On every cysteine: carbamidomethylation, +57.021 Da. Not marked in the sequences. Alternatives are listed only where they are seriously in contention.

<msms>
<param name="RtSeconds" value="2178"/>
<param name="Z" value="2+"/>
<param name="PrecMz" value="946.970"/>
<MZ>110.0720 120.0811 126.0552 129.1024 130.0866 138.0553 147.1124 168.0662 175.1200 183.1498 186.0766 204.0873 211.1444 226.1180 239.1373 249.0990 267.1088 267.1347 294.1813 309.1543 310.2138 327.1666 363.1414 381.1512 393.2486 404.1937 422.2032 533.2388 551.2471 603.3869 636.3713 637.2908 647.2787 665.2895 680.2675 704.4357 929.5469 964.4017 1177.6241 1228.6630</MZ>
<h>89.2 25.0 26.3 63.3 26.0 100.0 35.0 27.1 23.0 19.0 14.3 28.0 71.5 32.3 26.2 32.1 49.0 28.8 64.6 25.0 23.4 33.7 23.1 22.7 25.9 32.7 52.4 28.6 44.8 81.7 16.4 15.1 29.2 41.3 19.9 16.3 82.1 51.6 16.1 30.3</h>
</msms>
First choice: (+42.01)-LEHENPSDPQTPLVFK
Certainty: almost certain
Runners-up: nothing close
Intensity explained: 81%; Cleavages seen: 9 of 15; Source protein: Presequence protease, mitochondrial (PITRM1, Q5JRX3); Residues: 184-199; Species: Homo sapiens; Observed mass: 1891.925 Da; Residues whose order the peaks leave open: L1-H3, P6-D8, P9-Q10, P12-L13
Marked peaks:
147.11,y1
294.18,y2
393.25,y3
603.39,y5
704.44,y6
929.55,y8
1228.66,y11
422.20,b3
551.25,b4
665.29,b5
964.40,b8
129.10,y1-H2O
130.09,y1-NH3
267.13,b2-H2O
404.19,b3-H2O
533.24,b4-H2O
647.28,b5-H2O
637.29,a5
183.15,internal PL-CO
211.14,internal PL
226.12,internal PQ
249.10,internal EH-H2O
267.11,internal EH
309.15,internal PQT-H2O
310.21,internal PLV
327.17,internal PQT
363.14,internal HEN-H2O
381.15,internal HEN
636.37,internal PQTPLV
110.07,immonium H
120.08,immonium F

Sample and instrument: The origin of the sample is Homo sapiens. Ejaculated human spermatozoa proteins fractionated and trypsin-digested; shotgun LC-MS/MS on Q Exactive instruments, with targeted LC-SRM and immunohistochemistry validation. The sample: material: ejaculated spermatozoa. The protein sample was treated with trypsin for digestion. The spectra were recorded with HCD fragmentation.